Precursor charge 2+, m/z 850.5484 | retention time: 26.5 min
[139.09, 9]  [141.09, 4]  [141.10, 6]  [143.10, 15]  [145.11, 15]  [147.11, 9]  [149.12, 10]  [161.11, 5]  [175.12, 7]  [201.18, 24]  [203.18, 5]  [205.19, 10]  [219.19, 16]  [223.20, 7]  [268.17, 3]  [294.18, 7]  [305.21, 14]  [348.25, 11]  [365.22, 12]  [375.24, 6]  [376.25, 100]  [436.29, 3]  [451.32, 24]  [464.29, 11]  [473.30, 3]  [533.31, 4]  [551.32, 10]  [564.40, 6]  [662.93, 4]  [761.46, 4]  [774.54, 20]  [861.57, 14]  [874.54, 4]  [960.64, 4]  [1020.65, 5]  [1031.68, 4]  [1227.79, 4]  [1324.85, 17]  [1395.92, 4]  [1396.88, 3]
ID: [iTRAQ8plex]-APPVAVSPLIK[iTRAQ8plex]
Confidence in the match: 99%
Runners-up: none close
PTMs: an iTRAQ 8-plex tag on the N-terminus and an iTRAQ 8-plex tag on K11; Formula: C66[13C]14H138N18[15N]2O19; Theoretical neutral mass: 1699.0858 Da; Precursor error: -2.1 ppm; Share of listed intensity explained: 61%; Bonds covered: 8 of 10; Protein match: ATP synthase F(0) complex subunit e, mitochondrial (A0A3Q1FFM8); Location: 2-12; Species: Acanthochromis polyacanthus; Observed mass: 1699.082 Da
Assignments:
  451.32 y1
  564.40 y2
  774.54 y4
  861.57 y5
  960.64 y6
  1031.68 y7
  1227.79 y9
  1324.85 y10
  662.93 y10++
  376.25 b1
  473.30 b2
  348.25 a1
  268.17 int PVA
  294.18 int PPV
  365.22 int PPVA
  464.29 int PPVAV
  551.32 int PPVAVS
  305.21 intact tag

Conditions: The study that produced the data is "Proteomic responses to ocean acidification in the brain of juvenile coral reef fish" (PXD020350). Sample source (organism): Acanthochromis polyacanthus. The study examines how elevated CO2 (short-term, long-term developmental and inter-generational exposure) affects the brain proteome of 5-week-old juvenile spiny damselfish whose parents were either behaviourally sensitive or tolerant to elevated CO2. Pools of three brains per treatment and parental phenotype were labelled with iTRAQ 8-plex, giving two experiments (two family lines) each mixing four CO2 treatments for two parental phenotypes. Experimental condition: material: whole brain; time: juvenile, 5 weeks old; extract: protein, tryptic peptides, SCX fractionated; mixed channels: control and elevated CO2 (short-term, long-term, inter-generational) for sensitive and tolerant parental phenotypes. enzyme=trypsin. The mass spectrometer was Q Exactive HF.